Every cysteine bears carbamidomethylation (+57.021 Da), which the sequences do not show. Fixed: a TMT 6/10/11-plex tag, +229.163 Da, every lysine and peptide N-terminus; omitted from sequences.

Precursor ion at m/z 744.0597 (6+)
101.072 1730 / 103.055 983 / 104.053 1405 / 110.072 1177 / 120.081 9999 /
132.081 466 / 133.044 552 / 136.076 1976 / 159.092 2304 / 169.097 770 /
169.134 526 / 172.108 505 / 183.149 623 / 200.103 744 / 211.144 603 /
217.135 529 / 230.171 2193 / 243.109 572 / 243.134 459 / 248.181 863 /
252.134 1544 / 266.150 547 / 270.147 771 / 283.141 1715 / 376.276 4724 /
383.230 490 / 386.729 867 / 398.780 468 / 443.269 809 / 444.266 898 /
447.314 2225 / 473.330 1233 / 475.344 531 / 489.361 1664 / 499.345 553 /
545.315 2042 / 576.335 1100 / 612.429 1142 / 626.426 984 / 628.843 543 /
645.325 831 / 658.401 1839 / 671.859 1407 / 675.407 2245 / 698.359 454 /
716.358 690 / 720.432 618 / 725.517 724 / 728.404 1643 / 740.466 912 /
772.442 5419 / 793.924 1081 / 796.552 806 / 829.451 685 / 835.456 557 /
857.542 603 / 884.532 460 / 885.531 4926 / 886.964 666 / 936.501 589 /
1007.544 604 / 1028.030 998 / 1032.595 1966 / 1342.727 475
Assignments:
- 101.072: Q immonium
- 104.053: M immonium
- 110.072: H immonium
- 120.081: F immonium
- 133.044: C(cam) immonium
- 159.092: W immonium
- 169.097: PA internal
- 172.108: AQ-CO internal
- 200.103: AQ internal
- 230.171: cleaved tag
- 243.109: QN internal
- 252.134: PAT-H2O internal
- 270.147: PAT internal
- 283.141: PGQ internal
- 376.276: y1
- 383.230: PATL internal
- 444.266: b2
- 489.361: y2
- 545.315: b3
- 626.426: y3
- 645.325: PATLFD internal
- 658.401: b4
- 671.859: y9²⁺
- 728.404: y10²⁺
- 740.466: y4
- 772.442: b5
- 793.924: y11²⁺
- 885.531: b6
- 886.964: y12²⁺
- 1028.030: y15²⁺
- 1032.595: b7
- 1342.727: y9
ID: VDTINLFPATLFDALMVAQNPGQWMLSCQNLNHLK at M+1
Confidence: probable, 85%
Close rivals: none
Explained intensity: 69%
Bonds covered: 15 of 34
Protein match: ferroxidase (CP, A0A3Q1NJB1)
Precursor neutral mass: 4458.315 Da (M+1 peak)

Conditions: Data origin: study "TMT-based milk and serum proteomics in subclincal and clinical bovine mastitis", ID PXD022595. The specimen is from Bos taurus. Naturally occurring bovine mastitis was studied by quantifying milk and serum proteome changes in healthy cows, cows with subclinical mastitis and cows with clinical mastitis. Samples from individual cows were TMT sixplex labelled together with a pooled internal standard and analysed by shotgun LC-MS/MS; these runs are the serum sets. Conditions of this sample: material: serum. Protease for the digest: trypsin. The experiment used Q Exactive as its mass spectrometer.